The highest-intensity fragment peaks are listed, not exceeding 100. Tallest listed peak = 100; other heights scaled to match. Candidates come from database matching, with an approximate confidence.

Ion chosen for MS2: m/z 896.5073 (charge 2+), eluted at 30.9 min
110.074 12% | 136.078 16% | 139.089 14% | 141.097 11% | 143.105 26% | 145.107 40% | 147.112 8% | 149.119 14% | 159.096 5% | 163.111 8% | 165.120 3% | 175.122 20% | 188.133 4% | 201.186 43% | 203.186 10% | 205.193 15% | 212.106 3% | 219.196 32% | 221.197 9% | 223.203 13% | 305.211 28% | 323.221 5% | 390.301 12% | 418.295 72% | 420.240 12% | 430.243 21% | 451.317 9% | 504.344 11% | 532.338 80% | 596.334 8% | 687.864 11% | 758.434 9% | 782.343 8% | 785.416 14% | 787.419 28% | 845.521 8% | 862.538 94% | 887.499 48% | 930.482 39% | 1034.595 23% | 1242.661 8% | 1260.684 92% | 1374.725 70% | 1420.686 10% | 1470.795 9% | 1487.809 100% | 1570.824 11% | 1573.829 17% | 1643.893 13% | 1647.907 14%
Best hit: [iTRAQ8plex]-LNPEGDK[iTRAQ8plex]PSAR - very likely, 95%
Theoretical neutral mass: 1791.0100 Da | Mass error: -5.6 ppm | Bond coverage: 6 of 10 | Order taken from the database: P3-E4, G5-D6, P8-A10
Annotated peaks: 175.122 = y1+; 305.211 = whole tag; 390.301 = a1+; 418.295 = b1+; 430.243 = y4+; 504.344 = a2+; 532.338 = b2+; 687.864 = y10++; 758.434 = b4+; 845.521 = y5-NH3+; 862.538 = y5+; 887.499 = prec-H2O++; 930.482 = b6+; 1034.595 = y7+; 1242.661 = y9-H2O+; 1260.684 = y9+; 1374.725 = y10+

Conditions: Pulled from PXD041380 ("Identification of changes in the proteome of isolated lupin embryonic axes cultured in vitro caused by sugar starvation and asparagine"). Organisms in this study: Lupinus albus and Lupinus mutabilis. Sample details: material: embryonic axes; time: 96 h in vitro culture; medium: Heller medium. Peptides were produced with trypsin as the protease. MS/MS acquired on Q Exactive.